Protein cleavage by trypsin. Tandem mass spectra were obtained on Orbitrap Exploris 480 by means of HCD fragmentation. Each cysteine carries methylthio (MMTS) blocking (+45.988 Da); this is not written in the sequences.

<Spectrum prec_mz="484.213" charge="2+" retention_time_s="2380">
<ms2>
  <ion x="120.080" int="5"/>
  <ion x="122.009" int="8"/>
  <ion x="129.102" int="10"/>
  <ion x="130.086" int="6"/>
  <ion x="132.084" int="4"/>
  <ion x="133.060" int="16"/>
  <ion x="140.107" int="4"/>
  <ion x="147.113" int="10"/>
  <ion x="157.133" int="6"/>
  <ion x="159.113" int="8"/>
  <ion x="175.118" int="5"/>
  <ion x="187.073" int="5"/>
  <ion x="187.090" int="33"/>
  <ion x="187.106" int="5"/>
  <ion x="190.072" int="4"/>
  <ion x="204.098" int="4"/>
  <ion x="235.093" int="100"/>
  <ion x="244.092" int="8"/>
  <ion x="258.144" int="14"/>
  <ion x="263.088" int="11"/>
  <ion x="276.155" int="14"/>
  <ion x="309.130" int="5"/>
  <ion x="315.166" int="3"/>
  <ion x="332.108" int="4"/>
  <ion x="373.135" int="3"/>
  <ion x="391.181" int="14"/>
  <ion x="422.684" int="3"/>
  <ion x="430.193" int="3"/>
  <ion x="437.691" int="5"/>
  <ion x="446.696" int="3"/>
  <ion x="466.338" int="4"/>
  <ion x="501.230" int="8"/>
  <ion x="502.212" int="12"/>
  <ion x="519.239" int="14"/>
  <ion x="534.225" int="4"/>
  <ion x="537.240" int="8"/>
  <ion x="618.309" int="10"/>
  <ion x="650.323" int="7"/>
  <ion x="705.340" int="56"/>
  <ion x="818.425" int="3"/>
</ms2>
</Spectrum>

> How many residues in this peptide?
8 residues long.

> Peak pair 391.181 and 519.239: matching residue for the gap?
The difference is 128.058, which corresponds to glutamine (Q), residue mass 128.059.

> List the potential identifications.
CLSVQDEK
Probability correct: 99%

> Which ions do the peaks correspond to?
122.009: a1
129.102: y1-H2O
130.086: y1-NH3
147.113: y1
159.113: internal-SV-CO
187.106: internal-SV
235.093: a2
244.092: internal-QD
258.144: y2-H2O
263.088: b2
276.155: y2
315.166: internal-SVQ
332.108: b3-H2O
373.135: internal-QDE
391.181: y3
430.193: internal-SVQD
501.230: y4-H2O
502.212: y4-NH3
519.239: y4
618.309: y5
705.340: y6
818.425: y7

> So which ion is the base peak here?
Peak at m/z 235.093, assigned a2: the first 2 residues (CL), charge 1+, minus CO.

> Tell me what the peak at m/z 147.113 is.
The identity of the m/z 147.113 peak is y1: the last residue (K), charge 1+.